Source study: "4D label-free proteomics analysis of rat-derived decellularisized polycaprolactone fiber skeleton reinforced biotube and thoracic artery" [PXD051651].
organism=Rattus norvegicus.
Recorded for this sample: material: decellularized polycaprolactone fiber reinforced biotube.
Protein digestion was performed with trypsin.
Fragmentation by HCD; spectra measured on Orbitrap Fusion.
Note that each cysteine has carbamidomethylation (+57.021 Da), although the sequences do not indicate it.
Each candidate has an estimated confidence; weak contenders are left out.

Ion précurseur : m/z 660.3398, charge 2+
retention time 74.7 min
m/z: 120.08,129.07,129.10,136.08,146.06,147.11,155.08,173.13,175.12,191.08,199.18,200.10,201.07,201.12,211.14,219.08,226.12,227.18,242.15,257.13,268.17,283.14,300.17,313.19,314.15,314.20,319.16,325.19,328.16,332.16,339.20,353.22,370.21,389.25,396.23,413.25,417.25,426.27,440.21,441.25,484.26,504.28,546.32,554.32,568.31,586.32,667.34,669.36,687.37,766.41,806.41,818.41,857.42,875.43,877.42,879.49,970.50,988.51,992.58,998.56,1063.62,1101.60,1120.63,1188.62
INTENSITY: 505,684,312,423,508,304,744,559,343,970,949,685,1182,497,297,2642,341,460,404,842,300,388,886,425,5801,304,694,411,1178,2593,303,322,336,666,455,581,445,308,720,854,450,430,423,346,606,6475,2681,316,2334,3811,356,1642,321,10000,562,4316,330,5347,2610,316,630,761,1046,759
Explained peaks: 129.10: y1-H2O | 147.11: y1 | 155.08: PG internal | 173.13: SI-CO internal | 191.08: a2 | 199.18: IL-CO internal | 201.07: b2-H2O | 201.12: SI internal | 219.08: b2 | 227.18: IL internal | 268.17: PGL internal | 314.15: b3-H2O | 319.16: y3 | 325.19: PGLG internal | 332.16: b3 | 440.21: PGLGD internal | 484.26: b5-H2O | 568.31: y6-H2O | 586.32: y6 | 669.36: y7-H2O | 687.37: y7 | 818.41: y8 | 857.42: y9-H2O | 875.43: y9 | 970.50: y10-H2O | 988.51: y10 | 1101.60: y11 | 1188.62: y12
Best match: MSILGMTPGLGDK
Confidence: 99%
Mods: none | Error: +1.9 ppm | Intensity explained: 62% | Protein match: Glutamate dehydrogenase 1, mitochondrial (Glud1, P10860) | Position in protein: 290-302 | Neutral mass: 1318.665 Da | Peptide ends: one end was not made by the enzyme | Stretches of unproven order: P8-L10, G11-D12